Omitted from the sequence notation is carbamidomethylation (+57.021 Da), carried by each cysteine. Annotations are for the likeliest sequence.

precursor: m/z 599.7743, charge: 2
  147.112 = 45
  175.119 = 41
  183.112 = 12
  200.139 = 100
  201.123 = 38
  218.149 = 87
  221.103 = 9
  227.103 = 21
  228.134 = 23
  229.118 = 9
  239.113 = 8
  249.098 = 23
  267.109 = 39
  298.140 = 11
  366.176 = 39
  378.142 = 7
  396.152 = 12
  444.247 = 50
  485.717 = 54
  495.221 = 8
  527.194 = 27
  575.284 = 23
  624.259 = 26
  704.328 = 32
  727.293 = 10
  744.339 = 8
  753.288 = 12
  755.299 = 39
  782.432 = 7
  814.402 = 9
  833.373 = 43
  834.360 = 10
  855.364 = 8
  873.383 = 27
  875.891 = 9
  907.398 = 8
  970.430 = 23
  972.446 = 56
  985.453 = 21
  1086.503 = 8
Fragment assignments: 147.11 y1+, 218.15 y2+, 444.25 y4+, 575.28 y5+, 704.33 y6+, 833.37 y7+, 970.43 y8+, 485.72 y8++, 229.12 b2+, 366.18 b3+, 495.22 b4+, 624.26 b5+, 755.30 b6+, 200.14 y2-H2O+, 201.12 a2+, 227.10 int PE, 239.11 int EH-CO, 249.10 int EH-H2O, 267.11 int EH, 298.14 int PEA, 378.14 int EHE-H2O, 396.15 int EHE, 527.19 int HEEM
Interpretation: VEHEEMPEAK
Confidence: 99%
Other contenders: none in contention
Modified residues: none | Molecular formula: C50H79N13O19S | Calculated mass: 1197.5336 Da | Precursor error: +0.4 ppm | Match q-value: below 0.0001 | Observed mass: 1197.534 Da | Order not fixed by the main ion series: V1-E2, P7-E8

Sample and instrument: The sample analysed here came from Homo sapiens. Sample conditions: material: primary meningeal cells; extract: tryptic digest, total proteome. Protein cleavage by trypsin. Instrument of acquisition: Q Exactive HF.